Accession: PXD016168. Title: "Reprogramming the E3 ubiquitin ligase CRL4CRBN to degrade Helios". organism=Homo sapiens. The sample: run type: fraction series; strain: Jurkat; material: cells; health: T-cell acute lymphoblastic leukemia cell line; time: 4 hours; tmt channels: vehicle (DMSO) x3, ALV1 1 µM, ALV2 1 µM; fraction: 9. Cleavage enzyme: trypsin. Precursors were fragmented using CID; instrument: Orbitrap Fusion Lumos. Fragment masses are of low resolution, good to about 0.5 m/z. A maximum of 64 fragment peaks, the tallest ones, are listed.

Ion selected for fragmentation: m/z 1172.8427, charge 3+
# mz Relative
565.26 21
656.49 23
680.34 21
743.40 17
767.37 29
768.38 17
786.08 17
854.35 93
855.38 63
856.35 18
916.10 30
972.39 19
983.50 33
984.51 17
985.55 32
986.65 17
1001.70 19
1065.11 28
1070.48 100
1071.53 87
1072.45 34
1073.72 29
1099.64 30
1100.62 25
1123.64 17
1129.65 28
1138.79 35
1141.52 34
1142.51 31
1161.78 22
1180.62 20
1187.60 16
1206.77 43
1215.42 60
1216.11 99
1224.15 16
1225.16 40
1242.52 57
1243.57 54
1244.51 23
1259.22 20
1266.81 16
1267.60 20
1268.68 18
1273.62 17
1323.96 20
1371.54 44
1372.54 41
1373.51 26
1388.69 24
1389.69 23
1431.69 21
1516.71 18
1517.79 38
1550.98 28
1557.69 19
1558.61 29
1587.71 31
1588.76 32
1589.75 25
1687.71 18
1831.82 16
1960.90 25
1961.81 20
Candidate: [+229.1629]-TPDLSNQNSSDQANEEWETASESSDFNER - 99%
PTMs: a TMT 6/10/11-plex tag on the N-terminus | Formula: C140[13C]4H215N40[15N]O62 | Calculated monoisotopic mass: 3515.5036 Da | From protein: Protein PRRC2C (PRRC2C, Q9Y520) | Observed mass: 3515.506 Da
Fragment ions: 1070.48 [y9], 854.35 [y7], 855.38 [y7 isotope], 1242.52 [y11], 1243.57 [y11 isotope], 1371.54 [y12], 1372.54 [y12 isotope], 1141.52 [y10], 983.50 [y8], 985.55 [b7], 1588.76 [b13 isotope], 1142.51 [y10 isotope], 1587.71 [b13], 916.10 [b15 2+], 1099.64 [b8], 1073.72 [b17 2+], 767.37 [y6], 1065.11 [y18 2+], 1100.62 [b8 isotope], 1388.69 [b11], 1389.69 [b11 isotope], 656.49 [b4], 680.34 [y5], 565.26 [y4], 1267.60 [b21 2+], 1557.69 [y13], 1516.71 [b12], 1273.62 [b10], 768.38 [y6 isotope], 984.51 [y8 isotope], 986.65 [b7 isotope], 743.40 [b5], 1266.81 [y22 2+], 1224.15 [b20 2+]